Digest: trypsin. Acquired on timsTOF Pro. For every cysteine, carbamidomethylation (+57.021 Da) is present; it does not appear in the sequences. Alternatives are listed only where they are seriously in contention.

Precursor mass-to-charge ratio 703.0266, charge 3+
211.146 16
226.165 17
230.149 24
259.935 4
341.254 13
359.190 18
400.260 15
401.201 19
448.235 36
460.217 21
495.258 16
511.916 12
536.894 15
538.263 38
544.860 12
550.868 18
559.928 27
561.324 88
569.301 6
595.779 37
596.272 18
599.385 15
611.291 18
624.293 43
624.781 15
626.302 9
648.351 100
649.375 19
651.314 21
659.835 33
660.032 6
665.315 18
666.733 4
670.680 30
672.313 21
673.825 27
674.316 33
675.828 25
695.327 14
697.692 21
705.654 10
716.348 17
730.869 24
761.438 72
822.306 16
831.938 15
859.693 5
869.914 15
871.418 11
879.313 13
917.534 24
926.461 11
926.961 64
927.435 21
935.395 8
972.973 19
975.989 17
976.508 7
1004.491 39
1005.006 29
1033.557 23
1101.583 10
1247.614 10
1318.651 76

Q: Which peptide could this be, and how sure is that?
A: {"VGVISRDM[Oxidation]NSDGVISLAETK": "secure"}

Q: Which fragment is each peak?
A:
- y4, 448.235
- y5, 561.324
- y6, 648.351
- y7, 761.438
- y9, 917.534
- y16++, 869.914
- y17++, 926.461
- y18++, 975.989
- y19++, 1004.491
- b10++, 538.263
- b11++, 595.779
- b12++, 624.293
- b13++, 673.825
- y2-H2O, 230.149
- y3-H2O, 359.190
- y11-H2O, 1101.583
- b13-NH3++, 665.315
- int(SLAE), 401.201

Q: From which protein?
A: TonB-dependent receptor (CCNA_03248, A0A0H3CB68), residues 547 to 566.

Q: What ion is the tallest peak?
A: The peak at m/z 648.351 is assigned to y6, which represents the last 6 residues (SLAETK), charge 1+.